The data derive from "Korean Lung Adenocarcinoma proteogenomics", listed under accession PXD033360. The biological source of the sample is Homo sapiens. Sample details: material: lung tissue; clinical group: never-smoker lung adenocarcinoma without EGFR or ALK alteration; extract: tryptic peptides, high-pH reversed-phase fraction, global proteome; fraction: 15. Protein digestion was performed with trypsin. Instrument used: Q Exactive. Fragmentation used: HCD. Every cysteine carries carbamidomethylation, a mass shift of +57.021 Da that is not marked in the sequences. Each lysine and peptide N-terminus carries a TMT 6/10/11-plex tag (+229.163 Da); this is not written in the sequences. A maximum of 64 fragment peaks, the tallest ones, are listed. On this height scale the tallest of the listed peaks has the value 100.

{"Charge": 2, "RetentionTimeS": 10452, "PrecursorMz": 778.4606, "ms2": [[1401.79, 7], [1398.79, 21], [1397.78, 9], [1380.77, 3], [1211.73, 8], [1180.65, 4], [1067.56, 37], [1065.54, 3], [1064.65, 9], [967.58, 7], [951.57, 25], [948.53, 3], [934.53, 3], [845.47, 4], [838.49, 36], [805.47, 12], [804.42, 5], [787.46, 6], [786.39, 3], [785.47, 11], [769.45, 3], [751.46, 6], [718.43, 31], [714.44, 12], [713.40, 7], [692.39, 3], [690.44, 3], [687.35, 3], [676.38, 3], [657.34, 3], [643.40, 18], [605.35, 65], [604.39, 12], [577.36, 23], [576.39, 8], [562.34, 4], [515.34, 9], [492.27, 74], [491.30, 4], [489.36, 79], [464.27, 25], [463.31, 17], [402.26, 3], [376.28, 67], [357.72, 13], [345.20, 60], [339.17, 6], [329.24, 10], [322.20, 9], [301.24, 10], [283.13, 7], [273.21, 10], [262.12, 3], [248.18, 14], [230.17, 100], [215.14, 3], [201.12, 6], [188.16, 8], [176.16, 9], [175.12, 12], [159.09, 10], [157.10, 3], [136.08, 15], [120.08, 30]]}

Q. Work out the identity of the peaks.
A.
ion	m/z
y1+	376.28
y2+	489.36
y3+	604.39
y4+	751.46
y5+	838.49
y6+	951.57
y7+	1064.65
y8+	1211.73
b1+	345.20
b2+	492.27
b3+	605.35
b4+	718.43
b5+	805.47
b7+	1067.56
b8+	1180.65
b5-H2O+	787.46
b6-H2O+	934.53
a2+	464.27
a3+	577.36
a4+	690.44
precursor-H2O++	769.45
int(IS)	201.12
Imm-F	120.08
tag ion	230.17

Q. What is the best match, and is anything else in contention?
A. DFIISFDLK, confident, 99%

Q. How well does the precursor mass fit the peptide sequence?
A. The computed m/z is 778.4604; the error is therefore +0.2 ppm.

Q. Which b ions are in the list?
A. b1, b2, b3, b4, b5, b7 and b8.

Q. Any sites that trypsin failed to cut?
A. No missed sites.

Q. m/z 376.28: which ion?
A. That peak, m/z 376.28, is y1+: the last residue (K), charge 1+.